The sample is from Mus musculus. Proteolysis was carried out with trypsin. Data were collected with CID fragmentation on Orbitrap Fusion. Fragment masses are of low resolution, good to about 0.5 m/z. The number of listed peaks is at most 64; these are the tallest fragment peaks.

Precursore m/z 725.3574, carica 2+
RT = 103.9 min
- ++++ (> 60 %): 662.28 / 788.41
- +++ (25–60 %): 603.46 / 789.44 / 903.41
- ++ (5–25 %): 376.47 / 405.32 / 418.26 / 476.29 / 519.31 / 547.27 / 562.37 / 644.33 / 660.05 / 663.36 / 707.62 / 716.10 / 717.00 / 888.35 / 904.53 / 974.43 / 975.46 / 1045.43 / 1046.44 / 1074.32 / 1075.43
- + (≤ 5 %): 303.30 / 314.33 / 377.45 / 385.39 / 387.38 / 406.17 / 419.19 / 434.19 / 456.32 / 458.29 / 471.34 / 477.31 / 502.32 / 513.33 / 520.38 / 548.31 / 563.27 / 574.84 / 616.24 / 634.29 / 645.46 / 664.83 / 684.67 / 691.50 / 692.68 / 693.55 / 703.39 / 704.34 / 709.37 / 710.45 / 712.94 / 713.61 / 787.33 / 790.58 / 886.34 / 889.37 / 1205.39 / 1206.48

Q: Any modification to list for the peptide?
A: Yes, as follows: carbamidomethylation on C3 and a TMT 6/10/11-plex tag on K10.

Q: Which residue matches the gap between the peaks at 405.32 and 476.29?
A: Observed difference: 70.97. Matching residue: alanine (A). Residue mass: 71.04.

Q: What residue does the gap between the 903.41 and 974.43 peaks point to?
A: The interval measures 71.02 and matches alanine (A), residue mass 71.04.

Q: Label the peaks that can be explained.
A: 376.47 (y1 +K[+229.1629]), 562.37 (y2 +W), 691.50 (y3 +E), 788.41 (y4 +P), 903.41 (y5 +D), 974.43 (y6 +A), 1045.43 (y7 +A), 603.46 (y8++ +C[+57.0215]), 660.05 (y9++ +L), 405.32 (b3 +MLC[+57.0215]), 476.29 (b4 +A), 547.27 (b5 +A), 662.28 (b6 +D), 888.35 (b8 +PE), 1074.32 (b9 +W), 886.34 (y5-NH3), 644.33 (b6-H2O), 519.31 (a5), 716.10 (prec-H2O++), 377.45 (y1 isotope), 406.17 (b3 isotope), 477.31 (b4 isotope), 548.31 (b5 isotope), 563.27 (y2 isotope), 645.46 (b6-H2O isotope), 663.36 (b6 isotope), 789.44 (y4 isotope), 889.37 (b8 isotope), 904.53 (y5 isotope), 975.46 (y6 isotope), 1075.43 (b9 isotope)

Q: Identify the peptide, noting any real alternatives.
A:
* MLC[+57.0215]AADPEWK[+229.1629]: 0.99

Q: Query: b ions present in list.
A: b3, b4, b5, b6, b8 and b9.

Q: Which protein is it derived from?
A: Urokinase-type plasminogen activator (Plau, P06869), residues 361 to 370.